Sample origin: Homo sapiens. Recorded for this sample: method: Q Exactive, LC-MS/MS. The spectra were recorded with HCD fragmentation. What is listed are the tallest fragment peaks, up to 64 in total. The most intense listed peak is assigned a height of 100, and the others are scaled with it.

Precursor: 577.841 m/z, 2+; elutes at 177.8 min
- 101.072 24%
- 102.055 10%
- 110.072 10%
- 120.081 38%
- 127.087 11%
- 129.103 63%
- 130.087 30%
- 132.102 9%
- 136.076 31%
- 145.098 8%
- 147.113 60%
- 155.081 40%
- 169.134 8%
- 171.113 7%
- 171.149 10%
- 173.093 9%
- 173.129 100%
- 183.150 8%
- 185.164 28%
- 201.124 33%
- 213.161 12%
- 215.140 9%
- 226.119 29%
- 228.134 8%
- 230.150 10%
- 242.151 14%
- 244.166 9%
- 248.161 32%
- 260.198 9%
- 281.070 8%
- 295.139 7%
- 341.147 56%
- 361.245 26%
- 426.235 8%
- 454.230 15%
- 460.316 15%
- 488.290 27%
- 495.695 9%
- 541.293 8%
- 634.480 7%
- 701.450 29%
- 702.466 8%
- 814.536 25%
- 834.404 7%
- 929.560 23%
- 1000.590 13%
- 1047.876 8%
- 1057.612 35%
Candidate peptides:
1. PGADLLQVLTK [90%]
Mods: none; Monoisotopic mass: 1153.6707 Da; Cleavages seen: 9 of 10; From protein: Triokinase/FMN cyclase (TKFC, Q3LXA3); Position in protein: 512-522; Taxon: Homo sapiens; Measured neutral mass: 1153.667 Da
Fragment assignments:
Q immonium 101.072
a2 127.087
y1-H2O 129.103
y1-NH3 130.087
y1 147.113
b2 155.081
internal VL-CO 185.164
internal VL 213.161
internal LT 215.140
b3 226.119
internal QV 228.134
y2-H2O 230.150
internal LQ 242.151
y2 248.161
b4 341.147
y3 361.245
a5 426.235
b5 454.230
y4 460.316
y6 701.450
y7 814.536
y8 929.560
y9 1000.590
y10 1057.612